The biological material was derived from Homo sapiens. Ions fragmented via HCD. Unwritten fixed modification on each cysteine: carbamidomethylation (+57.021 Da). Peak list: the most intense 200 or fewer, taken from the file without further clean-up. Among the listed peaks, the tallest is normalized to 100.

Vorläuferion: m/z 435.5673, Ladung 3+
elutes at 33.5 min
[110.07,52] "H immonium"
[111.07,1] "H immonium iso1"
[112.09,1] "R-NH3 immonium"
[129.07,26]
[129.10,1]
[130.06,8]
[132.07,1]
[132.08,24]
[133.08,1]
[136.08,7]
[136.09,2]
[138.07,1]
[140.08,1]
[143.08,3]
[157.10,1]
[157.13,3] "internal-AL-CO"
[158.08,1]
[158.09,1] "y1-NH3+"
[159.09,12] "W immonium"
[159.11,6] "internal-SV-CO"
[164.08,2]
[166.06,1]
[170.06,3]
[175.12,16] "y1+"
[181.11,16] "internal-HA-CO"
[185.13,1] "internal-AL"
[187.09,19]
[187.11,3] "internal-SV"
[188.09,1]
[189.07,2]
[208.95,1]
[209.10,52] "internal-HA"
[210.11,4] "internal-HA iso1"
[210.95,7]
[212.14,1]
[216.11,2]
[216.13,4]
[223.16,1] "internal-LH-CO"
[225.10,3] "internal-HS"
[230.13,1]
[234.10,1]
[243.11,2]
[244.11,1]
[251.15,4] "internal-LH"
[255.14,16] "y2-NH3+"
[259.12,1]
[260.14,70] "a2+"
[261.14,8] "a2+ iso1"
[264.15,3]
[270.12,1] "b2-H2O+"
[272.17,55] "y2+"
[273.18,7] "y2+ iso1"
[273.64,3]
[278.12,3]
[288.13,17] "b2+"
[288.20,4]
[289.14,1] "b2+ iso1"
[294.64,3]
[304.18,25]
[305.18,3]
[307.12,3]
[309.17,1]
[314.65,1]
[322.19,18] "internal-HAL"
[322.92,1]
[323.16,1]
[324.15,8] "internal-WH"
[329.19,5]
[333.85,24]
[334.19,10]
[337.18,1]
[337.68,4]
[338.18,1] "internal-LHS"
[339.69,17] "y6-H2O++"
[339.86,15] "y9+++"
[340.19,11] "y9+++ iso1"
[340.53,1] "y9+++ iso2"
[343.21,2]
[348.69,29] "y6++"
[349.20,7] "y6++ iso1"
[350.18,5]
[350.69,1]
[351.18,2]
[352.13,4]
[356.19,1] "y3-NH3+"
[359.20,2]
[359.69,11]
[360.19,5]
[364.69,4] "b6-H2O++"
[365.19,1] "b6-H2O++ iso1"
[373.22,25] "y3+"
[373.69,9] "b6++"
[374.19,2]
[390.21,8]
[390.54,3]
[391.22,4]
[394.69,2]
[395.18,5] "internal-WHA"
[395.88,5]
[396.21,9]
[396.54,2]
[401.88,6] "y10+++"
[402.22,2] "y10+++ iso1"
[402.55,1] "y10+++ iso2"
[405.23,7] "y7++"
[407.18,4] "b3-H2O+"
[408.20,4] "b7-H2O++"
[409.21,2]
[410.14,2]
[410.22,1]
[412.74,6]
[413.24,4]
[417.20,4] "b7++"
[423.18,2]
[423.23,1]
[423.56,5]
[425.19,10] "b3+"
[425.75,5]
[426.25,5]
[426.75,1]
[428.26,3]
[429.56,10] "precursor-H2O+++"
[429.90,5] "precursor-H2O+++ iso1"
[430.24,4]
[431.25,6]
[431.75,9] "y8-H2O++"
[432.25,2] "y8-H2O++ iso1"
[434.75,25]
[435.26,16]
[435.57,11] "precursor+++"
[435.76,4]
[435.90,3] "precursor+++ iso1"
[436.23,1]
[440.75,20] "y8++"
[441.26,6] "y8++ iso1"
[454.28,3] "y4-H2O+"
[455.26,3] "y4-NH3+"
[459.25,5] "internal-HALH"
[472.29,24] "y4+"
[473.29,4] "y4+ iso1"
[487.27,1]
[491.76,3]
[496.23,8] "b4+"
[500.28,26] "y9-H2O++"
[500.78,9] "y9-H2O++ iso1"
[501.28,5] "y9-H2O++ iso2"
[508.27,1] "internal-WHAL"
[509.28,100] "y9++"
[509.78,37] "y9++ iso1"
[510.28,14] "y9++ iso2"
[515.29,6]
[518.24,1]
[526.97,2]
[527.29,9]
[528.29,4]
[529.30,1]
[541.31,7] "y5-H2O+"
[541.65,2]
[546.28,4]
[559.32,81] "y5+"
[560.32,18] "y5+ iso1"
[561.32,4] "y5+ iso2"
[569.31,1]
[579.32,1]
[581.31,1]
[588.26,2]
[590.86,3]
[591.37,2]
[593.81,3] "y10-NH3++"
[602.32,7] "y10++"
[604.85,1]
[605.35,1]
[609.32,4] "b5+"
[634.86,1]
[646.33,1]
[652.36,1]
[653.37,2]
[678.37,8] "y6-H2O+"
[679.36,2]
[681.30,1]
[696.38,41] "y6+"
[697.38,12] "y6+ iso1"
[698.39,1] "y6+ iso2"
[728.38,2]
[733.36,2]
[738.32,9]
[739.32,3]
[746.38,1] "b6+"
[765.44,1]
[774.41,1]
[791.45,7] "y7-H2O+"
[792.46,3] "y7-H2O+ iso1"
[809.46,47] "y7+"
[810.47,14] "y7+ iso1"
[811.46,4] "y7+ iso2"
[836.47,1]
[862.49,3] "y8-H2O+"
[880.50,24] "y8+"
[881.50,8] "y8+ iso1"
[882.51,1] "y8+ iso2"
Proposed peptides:
1. TWHALHSVTPR, near certain, 99%
PTMs: none
Chemical formula: C59H89N19O15
Error: +1.2 ppm
Organism: Homo sapiens
Order not shown by the fragments: none